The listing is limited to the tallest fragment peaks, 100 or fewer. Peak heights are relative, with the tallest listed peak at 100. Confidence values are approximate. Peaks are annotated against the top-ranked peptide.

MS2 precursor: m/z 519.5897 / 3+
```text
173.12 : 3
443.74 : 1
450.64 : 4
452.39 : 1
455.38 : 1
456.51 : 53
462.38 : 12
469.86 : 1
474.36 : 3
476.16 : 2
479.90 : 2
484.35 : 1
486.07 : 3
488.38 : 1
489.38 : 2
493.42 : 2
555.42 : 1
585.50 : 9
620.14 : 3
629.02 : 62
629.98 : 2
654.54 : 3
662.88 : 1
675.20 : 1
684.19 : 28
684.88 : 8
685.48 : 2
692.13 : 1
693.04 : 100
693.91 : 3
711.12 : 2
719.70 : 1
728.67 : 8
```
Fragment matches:
| m/z | ion |
|---|---|
| 173.12 | b(2) |
| 456.51 | y(6)²⁺ |
| 462.38 | y(10)³⁺ |
| 486.07 | y(11)³⁺ |
| 489.38 | a(5) |
| 585.50 | y(8)²⁺ |
| 620.14 | y(9)-H2O²⁺ |
| 629.02 | y(9)²⁺ |
| 654.54 | y(4) |
| 684.19 | y(10)-H2O²⁺ |
| 693.04 | y(10)²⁺ |
| 728.67 | y(11)²⁺ |
Likeliest peptide: TAQSEETRVWH(cam)R [0.70]
Precursor neutral mass: 1555.747 Da

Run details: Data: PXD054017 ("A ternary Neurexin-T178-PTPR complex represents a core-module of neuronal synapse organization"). Species in the dataset: Mus musculus and Rattus norvegicus. Experimental condition: material: brain membrane fraction; treatment: affinity purification with anti-RTN4R; method: Orbitrap Elite, CID top10. The protein sample was treated with trypsin for digestion. Fragment m/z values are accurate only to about 0.5.